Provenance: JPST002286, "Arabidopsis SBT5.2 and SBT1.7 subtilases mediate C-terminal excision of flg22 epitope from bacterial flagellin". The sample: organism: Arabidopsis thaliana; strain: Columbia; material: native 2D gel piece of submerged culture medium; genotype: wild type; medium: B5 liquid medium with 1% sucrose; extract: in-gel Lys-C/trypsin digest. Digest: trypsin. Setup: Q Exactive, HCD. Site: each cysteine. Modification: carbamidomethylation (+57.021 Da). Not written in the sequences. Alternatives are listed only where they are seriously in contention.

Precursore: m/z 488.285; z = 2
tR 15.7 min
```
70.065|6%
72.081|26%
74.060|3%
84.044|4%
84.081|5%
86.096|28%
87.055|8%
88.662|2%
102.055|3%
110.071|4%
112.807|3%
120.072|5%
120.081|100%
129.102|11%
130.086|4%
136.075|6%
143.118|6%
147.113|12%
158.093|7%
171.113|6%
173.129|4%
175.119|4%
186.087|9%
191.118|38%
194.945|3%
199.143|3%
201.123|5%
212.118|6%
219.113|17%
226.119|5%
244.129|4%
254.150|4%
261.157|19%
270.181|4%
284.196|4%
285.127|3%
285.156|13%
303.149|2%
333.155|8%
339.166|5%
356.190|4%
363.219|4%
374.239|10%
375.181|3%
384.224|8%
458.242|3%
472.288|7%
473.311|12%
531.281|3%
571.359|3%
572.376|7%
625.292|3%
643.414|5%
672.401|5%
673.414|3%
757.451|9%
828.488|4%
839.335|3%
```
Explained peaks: 72.081: V immonium, 84.081: K-NH3 immonium, 86.096: L/I immonium, 87.055: N immonium, 120.081: F immonium, 129.102: y1-H2O, 130.086: y1-NH3, 143.118: internal-AV-CO, 147.113: y1, 158.093: internal-AN-CO, 171.113: internal-AV, 186.087: internal-AN, 191.118: a2, 199.143: internal-VV, 219.113: b2, 244.129: y2-NH3, 261.157: y2, 270.181: internal-AVV, 285.156: internal-NAV, 333.155: b3, 356.190: internal-ANAV, 374.239: y3, 384.224: internal-NAVV, 473.311: y4, 572.376: y5, 643.414: y6, 757.451: y7, 828.488: y8
Proposed sequence: FANAVVINK
ID confidence: confident
PTMs: none; Chemical formula: C45H74N12O12; Theoretical neutral mass: 974.5549 Da; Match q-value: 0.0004; Neutral mass: 974.555 Da